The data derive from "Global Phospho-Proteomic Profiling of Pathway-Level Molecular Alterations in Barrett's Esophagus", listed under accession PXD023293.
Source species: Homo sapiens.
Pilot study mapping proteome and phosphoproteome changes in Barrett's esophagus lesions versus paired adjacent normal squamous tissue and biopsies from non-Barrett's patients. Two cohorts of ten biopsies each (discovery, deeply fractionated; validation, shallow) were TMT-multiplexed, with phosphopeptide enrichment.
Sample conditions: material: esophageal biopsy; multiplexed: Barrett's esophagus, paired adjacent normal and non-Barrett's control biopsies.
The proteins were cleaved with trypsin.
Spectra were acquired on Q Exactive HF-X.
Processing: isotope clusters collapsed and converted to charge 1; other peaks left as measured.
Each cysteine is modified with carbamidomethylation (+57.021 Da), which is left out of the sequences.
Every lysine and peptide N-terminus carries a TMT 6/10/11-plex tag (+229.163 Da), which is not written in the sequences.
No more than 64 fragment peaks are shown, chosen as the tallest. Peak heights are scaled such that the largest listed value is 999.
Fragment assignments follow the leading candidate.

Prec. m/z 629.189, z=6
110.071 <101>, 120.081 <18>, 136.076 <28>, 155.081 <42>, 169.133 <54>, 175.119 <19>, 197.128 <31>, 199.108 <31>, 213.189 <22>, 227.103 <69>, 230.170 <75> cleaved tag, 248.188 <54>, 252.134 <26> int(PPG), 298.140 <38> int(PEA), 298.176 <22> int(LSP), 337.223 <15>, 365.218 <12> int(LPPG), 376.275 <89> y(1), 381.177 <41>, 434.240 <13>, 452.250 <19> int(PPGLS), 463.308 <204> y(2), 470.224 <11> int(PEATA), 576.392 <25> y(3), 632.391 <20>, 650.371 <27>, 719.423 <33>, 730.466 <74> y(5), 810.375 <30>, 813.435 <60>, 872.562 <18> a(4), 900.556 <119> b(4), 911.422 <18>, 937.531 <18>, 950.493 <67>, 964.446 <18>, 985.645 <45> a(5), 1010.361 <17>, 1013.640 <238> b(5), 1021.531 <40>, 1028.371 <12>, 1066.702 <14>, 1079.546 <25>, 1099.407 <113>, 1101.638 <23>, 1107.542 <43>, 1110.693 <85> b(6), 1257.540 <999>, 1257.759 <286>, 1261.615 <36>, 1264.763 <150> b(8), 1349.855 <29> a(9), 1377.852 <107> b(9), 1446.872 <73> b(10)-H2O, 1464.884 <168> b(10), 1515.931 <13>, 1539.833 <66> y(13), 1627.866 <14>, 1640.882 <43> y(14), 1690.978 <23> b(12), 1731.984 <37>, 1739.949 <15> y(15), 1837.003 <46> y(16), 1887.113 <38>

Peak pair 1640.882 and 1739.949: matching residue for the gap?
The spacing comes out at 99.067. That corresponds to valine (V), residue mass 99.068.

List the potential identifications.
SKPELPPGLSPEATAPVTPSRPEGGEPGLSK - 99%

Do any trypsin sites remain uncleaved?
Missed sites: 0.